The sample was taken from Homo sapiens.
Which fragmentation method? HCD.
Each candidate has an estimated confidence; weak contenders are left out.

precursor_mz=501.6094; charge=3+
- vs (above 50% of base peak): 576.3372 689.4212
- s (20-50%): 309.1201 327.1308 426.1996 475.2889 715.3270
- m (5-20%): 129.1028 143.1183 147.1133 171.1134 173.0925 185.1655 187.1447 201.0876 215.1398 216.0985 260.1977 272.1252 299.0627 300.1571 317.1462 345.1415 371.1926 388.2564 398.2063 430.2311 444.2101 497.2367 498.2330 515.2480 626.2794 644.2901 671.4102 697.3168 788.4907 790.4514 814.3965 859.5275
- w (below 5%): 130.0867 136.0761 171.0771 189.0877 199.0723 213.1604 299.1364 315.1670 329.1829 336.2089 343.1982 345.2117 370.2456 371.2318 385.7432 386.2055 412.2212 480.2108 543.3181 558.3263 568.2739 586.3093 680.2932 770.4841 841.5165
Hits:
  Q[Deamidated]SQVAEAVLTSQLK (confidence 0.80)
  QSQ[Deamidated]VAEAVLTSQLK (confidence 0.20)
The fragments leave the site open.
Observed mass: 1501.806 Da
Assignments (best match):
- 147.1133: y_1+
- 260.1977: y_2+
- 388.2564: y_3+
- 475.2889: y_4+
- 576.3372: y_5+
- 689.4212: y_6+
- 345.2117: y_6++
- 788.4907: y_7+
- 859.5275: y_8+
- 345.1415: b_3+
- 444.2101: b_4+
- 515.2480: b_5+
- 644.2901: b_6+
- 715.3270: b_7+
- 814.3965: b_8+
- 129.1028: y_1-H2O+
- 130.0867: y_1-NH3+
- 370.2456: y_3-H2O+
- 371.2318: y_3-NH3+
- 558.3263: y_5-H2O+
- 671.4102: y_6-H2O+
- 336.2089: y_6-H2O++
- 770.4841: y_7-H2O+
- 385.7432: y_7-H2O++
- 841.5165: y_8-H2O+
- 199.0723: b_2-H2O+
- 327.1308: b_3-H2O+
- 426.1996: b_4-H2O+
- 497.2367: b_5-H2O+
- 626.2794: b_6-H2O+
- 697.3168: b_7-H2O+
- 189.0877: a_2+
- 317.1462: a_3+
- 143.1183: int. VA-CO
- 171.1134: int. VA
- 173.0925: int. AE-CO
- 185.1655: int. VL-CO
- 187.1447: int. LT-CO
- 201.0876: int. AE
- 213.1604: int. VL
- 215.1398: int. LT
- 216.0985: int. SQ
- 272.1252: int. AEA
- 300.1571: int. VAE
- 315.1670: int. SQV
- 329.1829: int. SQL
- 371.1926: int. VAEA
- 386.2055: int. SQVA
- 430.2311: int. LTSQ